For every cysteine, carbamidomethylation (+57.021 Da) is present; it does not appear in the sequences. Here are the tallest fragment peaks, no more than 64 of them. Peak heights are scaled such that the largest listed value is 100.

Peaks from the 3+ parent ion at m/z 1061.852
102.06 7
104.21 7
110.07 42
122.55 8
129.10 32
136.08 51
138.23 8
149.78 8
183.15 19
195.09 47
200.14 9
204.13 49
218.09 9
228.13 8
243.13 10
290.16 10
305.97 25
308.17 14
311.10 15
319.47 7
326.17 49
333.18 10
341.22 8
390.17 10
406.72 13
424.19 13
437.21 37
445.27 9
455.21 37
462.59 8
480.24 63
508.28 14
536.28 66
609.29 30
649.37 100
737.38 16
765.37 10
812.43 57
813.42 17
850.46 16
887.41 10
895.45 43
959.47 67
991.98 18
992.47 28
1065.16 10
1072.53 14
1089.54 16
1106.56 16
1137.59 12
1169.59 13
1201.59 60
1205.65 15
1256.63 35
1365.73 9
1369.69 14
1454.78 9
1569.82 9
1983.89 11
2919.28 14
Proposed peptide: HGLEVIYM[+15.9949]IEPIDEYCVQQLKEFEGK
P(correct): 99%
Alternatives: none
Modified residues: oxidation on M8
Formula: C143H219N33O45S2
Calculated mass: 3182.5304 Da
Matched intensity: 71%
Backbone bonds with an ion: 16 of 25
Species: Homo sapiens
Neutral mass: 3182.534 Da
Residues the ladder does not order: H1-G2, P11-C16, V17-Q19, G25-K26
Fragment ions: 102.06 immonium E, 110.07 immonium H, 129.10 y1-H2O, 136.08 immonium Y, 195.09 b2, 200.14 int. VQ-CO, 204.13 y2, 228.13 int. VQ, 243.13 int. LE, 290.16 b3-H2O, 308.17 b3, 311.10 int. YM[+15.9949], 326.17 int. PID, 333.18 y3, 390.17 int. M[+15.9949]IE, 406.72 b7(2+), 437.21 b4, 455.21 int. EPID, 480.24 y4, 536.28 b5, 609.29 y5, 649.37 b6, 737.38 y6, 812.43 b7, 850.46 y7, 959.47 b8, 991.98 y16(2+), 1072.53 b9, 1137.59 b10-CH4SO, 1201.59 b10, 1205.65 y10

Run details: The sample is from Homo sapiens. Sample details: run type: fraction series; material: kidney cortex biopsy, pooled; fraction: gel slice 08. Digestion of the proteins employed trypsin. Which instrument? Q Exactive HF.